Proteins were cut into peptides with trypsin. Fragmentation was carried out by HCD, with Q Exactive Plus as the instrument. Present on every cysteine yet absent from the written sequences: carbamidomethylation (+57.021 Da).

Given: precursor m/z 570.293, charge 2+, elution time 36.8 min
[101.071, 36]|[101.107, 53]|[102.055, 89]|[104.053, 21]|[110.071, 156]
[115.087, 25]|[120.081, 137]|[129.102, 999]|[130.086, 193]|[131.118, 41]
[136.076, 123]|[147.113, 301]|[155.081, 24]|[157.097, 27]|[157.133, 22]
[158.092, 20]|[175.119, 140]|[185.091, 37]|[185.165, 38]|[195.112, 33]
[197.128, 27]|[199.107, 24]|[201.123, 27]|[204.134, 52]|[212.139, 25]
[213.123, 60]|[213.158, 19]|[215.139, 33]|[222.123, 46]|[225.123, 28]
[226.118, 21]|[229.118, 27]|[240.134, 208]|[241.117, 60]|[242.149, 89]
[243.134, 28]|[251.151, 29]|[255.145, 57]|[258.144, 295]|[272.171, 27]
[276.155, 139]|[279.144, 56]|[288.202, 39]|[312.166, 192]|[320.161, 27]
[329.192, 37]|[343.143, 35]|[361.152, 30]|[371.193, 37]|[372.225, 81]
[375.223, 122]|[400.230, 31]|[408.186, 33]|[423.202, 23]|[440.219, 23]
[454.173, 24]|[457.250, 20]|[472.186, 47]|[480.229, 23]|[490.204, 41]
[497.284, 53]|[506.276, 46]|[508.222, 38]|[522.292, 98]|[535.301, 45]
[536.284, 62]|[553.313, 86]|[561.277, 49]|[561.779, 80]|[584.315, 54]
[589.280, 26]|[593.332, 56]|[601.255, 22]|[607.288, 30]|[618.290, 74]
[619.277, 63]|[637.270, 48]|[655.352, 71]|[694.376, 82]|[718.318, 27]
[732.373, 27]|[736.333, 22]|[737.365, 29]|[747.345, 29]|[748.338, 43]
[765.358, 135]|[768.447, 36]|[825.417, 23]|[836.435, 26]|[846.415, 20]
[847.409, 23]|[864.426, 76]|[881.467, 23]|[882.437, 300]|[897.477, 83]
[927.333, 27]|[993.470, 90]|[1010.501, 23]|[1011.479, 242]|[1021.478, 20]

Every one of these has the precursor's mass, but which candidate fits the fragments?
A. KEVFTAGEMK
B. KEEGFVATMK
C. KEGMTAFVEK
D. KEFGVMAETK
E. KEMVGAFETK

The peptide is KEGMTAFVEK (C). Matching b and y ions: 5 for A, 5 for B, 14 for C, 5 for D and 5 for E.

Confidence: 0.99
Interpreted peaks: 101.107 -> a1, 102.055 -> E immonium, 104.053 -> M immonium, 120.081 -> F immonium, 129.102 -> y1-H2O, 130.086 -> y1-NH3, 147.113 -> y1, 201.123 -> int(VE-CO), 229.118 -> int(VE), 240.134 -> b2-H2O, 241.117 -> b2-NH3, 258.144 -> b2, 276.155 -> y2, 320.161 -> int(TAF), 361.152 -> int(GMTA), 375.223 -> y3, 522.292 -> y4, 561.779 -> precursor-NH3^2, 593.332 -> y5, 618.290 -> b6, 694.376 -> y6, 737.365 -> a7, 747.345 -> b7-H2O, 748.338 -> b7-NH3, 765.358 -> b7, 825.417 -> y7, 836.435 -> a8, 846.415 -> b8-H2O, 864.426 -> b8, 882.437 -> y8, 993.470 -> b9, 1011.479 -> y9